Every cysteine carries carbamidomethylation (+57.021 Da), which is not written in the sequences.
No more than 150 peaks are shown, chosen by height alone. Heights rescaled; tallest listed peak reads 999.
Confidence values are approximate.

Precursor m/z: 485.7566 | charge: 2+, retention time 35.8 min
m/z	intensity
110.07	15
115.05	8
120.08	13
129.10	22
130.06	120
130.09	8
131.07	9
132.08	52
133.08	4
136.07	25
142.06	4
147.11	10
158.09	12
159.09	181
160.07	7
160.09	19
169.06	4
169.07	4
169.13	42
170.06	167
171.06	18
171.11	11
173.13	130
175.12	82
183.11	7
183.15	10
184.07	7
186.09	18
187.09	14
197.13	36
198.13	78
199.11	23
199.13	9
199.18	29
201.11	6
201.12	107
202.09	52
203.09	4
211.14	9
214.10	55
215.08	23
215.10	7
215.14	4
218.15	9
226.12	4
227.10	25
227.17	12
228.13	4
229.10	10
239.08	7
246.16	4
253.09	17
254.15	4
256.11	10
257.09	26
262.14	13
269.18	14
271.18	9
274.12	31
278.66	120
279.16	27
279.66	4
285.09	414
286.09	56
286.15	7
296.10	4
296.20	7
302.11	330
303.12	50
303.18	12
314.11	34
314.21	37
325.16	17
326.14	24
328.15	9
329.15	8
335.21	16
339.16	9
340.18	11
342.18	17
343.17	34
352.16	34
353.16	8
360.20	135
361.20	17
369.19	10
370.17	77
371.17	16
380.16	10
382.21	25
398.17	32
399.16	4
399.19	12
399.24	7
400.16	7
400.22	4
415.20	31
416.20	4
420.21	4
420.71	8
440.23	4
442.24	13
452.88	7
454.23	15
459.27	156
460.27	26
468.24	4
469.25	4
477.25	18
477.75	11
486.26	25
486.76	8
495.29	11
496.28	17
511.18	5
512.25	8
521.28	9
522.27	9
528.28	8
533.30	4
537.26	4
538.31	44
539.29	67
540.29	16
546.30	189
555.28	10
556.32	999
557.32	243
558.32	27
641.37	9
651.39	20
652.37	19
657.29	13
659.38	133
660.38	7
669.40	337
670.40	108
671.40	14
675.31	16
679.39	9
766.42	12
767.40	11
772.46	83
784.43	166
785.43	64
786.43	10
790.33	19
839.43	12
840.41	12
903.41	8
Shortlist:
#1 WDLPVGQR, probability 0.99
PTMs: none
Chemical formula: C44H67N13O12
Calculated monoisotopic mass: 969.5032 Da
Precursor mass error: -4.7 ppm
Matched intensity: 56%
Protein's organism: Homo sapiens
Measured neutral mass: 969.499 Da
Stretches of unproven order: none
Peak annotations: 175.12 y1, 303.18 y2, 360.20 y3, 459.27 y4, 556.32 y5, 278.66 y5²⁺, 669.40 y6, 335.21 y6²⁺, 784.43 y7, 302.11 b2, 415.20 b3, 512.25 b4, 158.09 y1-NH3, 286.15 y2-NH3, 343.17 y3-NH3, 442.24 y4-NH3, 539.29 y5-NH3, 652.37 y6-NH3, 766.42 y7-H2O, 767.40 y7-NH3, 274.12 a2, 477.25 prec-NH3²⁺, 169.13 int(PV-CO), 183.15 int(LP-CO), 186.09 int(GQ), 197.13 int(PV), 211.14 int(LP), 254.15 int(PVG), 382.21 int(PVGQ), 159.09 imm W, 160.09 imm W isotope, 279.16 y5²⁺ isotope, 279.66 y5²⁺ 2nd isotope, 303.12 b2 isotope, 361.20 y3 isotope, 416.20 b3 isotope, 460.27 y4 isotope, 477.75 prec-NH3²⁺ isotope, 540.29 y5-NH3 isotope, 557.32 y5 isotope, 558.32 y5 2nd isotope, 670.40 y6 isotope, 671.40 y6 2nd isotope, 785.43 y7 isotope, 786.43 y7 2nd isotope

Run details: organism=Homo sapiens. Spectra were acquired by HCD fragmentation.